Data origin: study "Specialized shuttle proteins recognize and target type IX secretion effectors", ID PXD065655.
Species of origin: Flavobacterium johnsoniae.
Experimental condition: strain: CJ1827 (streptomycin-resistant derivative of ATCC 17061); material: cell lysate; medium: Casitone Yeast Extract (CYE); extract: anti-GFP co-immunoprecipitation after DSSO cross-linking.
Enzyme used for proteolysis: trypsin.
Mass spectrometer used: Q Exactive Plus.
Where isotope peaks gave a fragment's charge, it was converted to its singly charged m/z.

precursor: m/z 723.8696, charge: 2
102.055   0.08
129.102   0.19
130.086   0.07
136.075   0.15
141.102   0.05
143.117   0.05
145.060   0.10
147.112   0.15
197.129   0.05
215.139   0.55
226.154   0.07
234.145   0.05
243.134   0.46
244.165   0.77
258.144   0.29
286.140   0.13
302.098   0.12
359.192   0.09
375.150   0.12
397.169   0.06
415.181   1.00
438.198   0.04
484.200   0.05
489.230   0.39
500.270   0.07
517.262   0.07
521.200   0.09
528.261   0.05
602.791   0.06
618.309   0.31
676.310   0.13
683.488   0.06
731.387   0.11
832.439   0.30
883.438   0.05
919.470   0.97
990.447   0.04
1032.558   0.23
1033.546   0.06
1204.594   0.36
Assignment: LED(cam)LSTITSADPK [0.90]
PTMs: carbamidomethylation on D3 | Monoisotopic mass: 1445.7250 Da | Mass error: -0.2 ppm | Intensity explained: 83% | Bonds covered: 10 of 12 | From protein: Subtilase family protein (SAMN05444388_101751, A0A1M5H8U8) | Protein positions: 201-213 | Precursor neutral mass: 1445.725 Da | Order not shown by the fragments: L1-E2, S9-A10
Fragment ions: 102.055 is imm E, 129.102 is y1-H2O, 130.086 is y1-NH3, 147.112 is y1, 215.139 is a2, 226.154 is y2-H2O, 243.134 is b2, 244.165 is y2, 258.144 is internal D(cam)L-CO, 286.140 is internal D(cam)L, 302.098 is internal ED(cam), 359.192 is y3, 375.150 is internal TSAD, 397.169 is b3-H2O, 415.181 is b3, 500.270 is a4, 517.262 is y5, 528.261 is b4, 618.309 is y6, 731.387 is y7, 832.439 is y8, 919.470 is y9, 1032.558 is y10, 1204.594 is y11